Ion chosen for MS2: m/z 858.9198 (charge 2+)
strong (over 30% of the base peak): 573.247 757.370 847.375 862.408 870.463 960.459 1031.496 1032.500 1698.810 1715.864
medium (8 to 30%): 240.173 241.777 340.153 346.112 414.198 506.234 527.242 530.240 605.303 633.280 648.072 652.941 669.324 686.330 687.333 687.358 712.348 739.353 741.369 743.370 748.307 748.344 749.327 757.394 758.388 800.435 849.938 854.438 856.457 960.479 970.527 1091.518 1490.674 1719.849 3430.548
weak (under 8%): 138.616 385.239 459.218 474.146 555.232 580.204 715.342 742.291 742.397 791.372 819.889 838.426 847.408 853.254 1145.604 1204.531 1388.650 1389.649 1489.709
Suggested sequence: [Carbamidomethyl]-GLTDELALVDNNEEK (moderate)
Explained peaks: 633.280 y5 | 748.307 y6 | 847.375 y7 | 960.459 y8 | 1031.496 y9 | 1388.650 y12 | 573.247 b5 | 686.330 b6 | 757.370 b7 | 739.353 b7-H2O | 1032.500 y9 13C | 1389.649 y12 13C

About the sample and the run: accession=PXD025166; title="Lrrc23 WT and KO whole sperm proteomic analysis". The biological material was derived from Mus musculus. The sample: material: sperm; genotype: wild type; extract: urea lysate, trypsin digest. Proteolysis: trypsin. Instrument used: timsTOF Pro.